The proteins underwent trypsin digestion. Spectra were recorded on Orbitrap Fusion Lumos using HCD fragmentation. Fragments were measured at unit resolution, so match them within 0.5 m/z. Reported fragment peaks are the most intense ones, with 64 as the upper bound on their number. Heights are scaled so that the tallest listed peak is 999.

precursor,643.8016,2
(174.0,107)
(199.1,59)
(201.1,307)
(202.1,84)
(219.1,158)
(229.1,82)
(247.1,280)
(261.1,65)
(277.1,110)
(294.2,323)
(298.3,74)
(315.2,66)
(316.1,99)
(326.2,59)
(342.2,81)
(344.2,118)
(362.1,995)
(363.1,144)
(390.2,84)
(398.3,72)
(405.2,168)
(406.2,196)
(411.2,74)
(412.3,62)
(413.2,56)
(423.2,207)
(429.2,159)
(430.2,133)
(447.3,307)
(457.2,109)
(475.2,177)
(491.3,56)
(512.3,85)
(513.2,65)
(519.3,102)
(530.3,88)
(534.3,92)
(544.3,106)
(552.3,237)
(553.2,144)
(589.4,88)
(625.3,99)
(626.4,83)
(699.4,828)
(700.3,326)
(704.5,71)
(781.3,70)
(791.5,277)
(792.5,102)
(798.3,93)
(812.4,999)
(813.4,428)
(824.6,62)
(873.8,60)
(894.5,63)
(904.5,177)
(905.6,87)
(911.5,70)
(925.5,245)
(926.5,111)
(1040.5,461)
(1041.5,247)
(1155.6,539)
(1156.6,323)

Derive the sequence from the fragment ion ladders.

With a charge of 2+, the precursor at m/z 643.8016 amounts to 1285.589 Da as a neutral molecule.

The y series goes from the C-terminus, and its starting value is water plus a proton (19.018):
y2 294.2: +275.2 = a gap consistent with F + K/Q, or K/Q + M(+15.99)
y3 423.2: +129.0 = E
y4 552.3: +129.1 = E
y5 699.4: +147.1 = F
y6 812.4: +113.0 = L/I
y7 925.5: +113.1 = L/I
y8 1040.5: +115.0 = D
y9 1155.6: +115.1 = D
From the final y ion to the full peptide (MH+): 131.0 = M

b ions read from the N-terminal end; the starting point is a proton (1.007):
b2 247.1: +246.1 = a gap consistent with D + M, or F + V, or M(+15.99) + V
b3 362.1: +115.0 = D
b4 475.2: +113.1 = L/I

That gives MDDLLFEE<gap 275.2>; these steps do not settle the rest. Mass does not tell L from I, so L stands for either.

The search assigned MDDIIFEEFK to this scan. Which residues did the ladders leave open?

Gap 275.2 -> FK (275.163)
The whole peptide comes to 1285.590 Da, against 1285.589 measured.

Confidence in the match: 99%
Explained peaks:
y2 +FK	294.2
y3 +E	423.2
y4 +E	552.3
y5 +F	699.4
y6 +I	812.4
y7 +I	925.5
y8 +D	1040.5
y9 +D	1155.6
b2 +MD	247.1
b3 +D	362.1
b4 +I	475.2
y2-NH3	277.1
y3-H2O	405.2
y3-NH3	406.2
y4-H2O	534.3
b2-H2O	229.1
b3-H2O	344.2
b4-H2O	457.2
a2	219.1
a4	447.3
b3 13C	363.1
y5 13C	700.3
y6 13C	813.4
y7 13C	926.5
y8 13C	1041.5
y9 13C	1156.6